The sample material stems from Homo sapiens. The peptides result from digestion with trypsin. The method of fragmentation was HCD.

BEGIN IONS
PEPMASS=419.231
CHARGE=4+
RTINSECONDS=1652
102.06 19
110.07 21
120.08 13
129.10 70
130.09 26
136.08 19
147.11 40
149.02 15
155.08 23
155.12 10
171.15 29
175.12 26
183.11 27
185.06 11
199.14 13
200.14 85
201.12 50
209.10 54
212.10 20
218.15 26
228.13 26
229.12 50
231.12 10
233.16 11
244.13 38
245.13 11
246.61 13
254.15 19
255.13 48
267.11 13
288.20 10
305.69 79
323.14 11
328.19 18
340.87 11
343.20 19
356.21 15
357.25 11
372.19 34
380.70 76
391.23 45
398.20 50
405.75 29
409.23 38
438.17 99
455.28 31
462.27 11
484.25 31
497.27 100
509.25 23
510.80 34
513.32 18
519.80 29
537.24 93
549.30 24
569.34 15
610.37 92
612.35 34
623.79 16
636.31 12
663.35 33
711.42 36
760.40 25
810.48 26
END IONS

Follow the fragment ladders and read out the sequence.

The precursor at m/z 419.231, charge 4+, has a neutral mass of 1672.895 Da.

y series | from C-terminus | start H2O + H+ (19.018):
y1 147.11: +128.09 = K
y2 218.15: +71.04 = A
y4 484.25: +266.10 = a gap that could be E + H
y5 612.35: +128.10 = K
y6 711.42: +99.07 = V
y7 810.48: +99.06 = V
Subtracting the last y ion from MH+: 863.42 = a gap, left open

b ladder, read from the N-terminal end, beginning with a proton (1.007):
b2 209.10: +208.09 = a gap that could be A + H
b3 323.14: +114.04 = N
b4 438.17: +115.03 = D
b5 537.24: +99.07 = V
b6 636.31: +99.07 = V

The complement of y 810.48 lies 228.12 from b 636.31: a gap that could be D + L/I, or E + V

Together the steps give [208.09]NDVV[228.12]VVK[266.10]AK, with each open stretch written as its mass.

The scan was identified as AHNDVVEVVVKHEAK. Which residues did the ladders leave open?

- AH: calculated 208.096, observed 208.09
- EV: calculated 228.111, observed 228.12
- HE: calculated 266.102, observed 266.10
Total: 1672.890 Da calculated, 1672.895 Da from the precursor.

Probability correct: 99%
Explained peaks:
immonium E: 102.06
immonium H: 110.07
y1-H2O: 129.10
y1-NH3: 130.09
y1: 147.11
y2-H2O: 200.14
y2-NH3: 201.12
b2: 209.10
y2: 218.15
b3: 323.14
VVE internal: 328.19
y6^2: 356.21
y7^2: 405.75
b4: 438.17
y8^2: 455.28
y4: 484.25
a5: 509.25
y9-H2O^2: 510.80
y9^2: 519.80
b5: 537.24
y10^2: 569.34
y5: 612.35
b6: 636.31
y6: 711.42
y7: 810.48